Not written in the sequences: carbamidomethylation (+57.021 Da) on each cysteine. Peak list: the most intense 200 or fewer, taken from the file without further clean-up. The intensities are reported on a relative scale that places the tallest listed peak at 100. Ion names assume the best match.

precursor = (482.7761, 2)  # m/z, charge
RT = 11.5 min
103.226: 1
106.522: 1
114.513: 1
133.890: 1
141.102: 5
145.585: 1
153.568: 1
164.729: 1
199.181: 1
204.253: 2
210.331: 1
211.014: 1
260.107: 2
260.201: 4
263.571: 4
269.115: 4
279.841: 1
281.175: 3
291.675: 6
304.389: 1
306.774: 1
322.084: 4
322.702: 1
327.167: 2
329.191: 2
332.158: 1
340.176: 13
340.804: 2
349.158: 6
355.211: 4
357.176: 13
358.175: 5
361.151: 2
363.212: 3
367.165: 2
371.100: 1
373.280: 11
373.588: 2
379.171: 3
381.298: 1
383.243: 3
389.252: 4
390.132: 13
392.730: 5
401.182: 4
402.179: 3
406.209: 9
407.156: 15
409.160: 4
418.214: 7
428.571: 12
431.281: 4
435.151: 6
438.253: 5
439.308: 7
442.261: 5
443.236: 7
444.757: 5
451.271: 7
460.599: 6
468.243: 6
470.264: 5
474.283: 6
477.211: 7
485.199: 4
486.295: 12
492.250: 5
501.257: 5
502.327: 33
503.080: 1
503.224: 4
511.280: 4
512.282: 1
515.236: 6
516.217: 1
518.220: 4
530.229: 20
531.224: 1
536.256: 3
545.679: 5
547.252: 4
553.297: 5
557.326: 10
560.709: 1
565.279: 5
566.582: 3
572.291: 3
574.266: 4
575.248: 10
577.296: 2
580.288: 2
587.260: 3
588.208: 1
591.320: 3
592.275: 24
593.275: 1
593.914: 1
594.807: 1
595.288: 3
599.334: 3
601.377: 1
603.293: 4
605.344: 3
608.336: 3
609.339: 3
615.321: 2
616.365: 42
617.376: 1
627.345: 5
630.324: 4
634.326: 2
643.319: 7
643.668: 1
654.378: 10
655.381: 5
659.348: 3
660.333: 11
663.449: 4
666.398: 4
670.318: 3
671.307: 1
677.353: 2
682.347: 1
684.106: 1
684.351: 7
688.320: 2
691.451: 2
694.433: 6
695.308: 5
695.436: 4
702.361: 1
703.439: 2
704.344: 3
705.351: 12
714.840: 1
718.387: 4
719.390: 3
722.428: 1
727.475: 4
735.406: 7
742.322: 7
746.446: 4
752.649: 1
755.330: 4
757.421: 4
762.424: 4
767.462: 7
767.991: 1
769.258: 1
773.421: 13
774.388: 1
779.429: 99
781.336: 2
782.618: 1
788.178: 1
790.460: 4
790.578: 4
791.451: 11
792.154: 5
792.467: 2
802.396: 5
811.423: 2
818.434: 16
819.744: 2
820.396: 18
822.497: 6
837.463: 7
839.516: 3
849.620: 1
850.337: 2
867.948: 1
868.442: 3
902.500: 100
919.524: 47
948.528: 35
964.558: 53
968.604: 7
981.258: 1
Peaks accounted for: -
Assignment: unknown
Neutral mass: 963.538 Da

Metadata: The sample was sourced from Homo sapiens. enzyme=trypsin. Instrument for these spectra: maXis.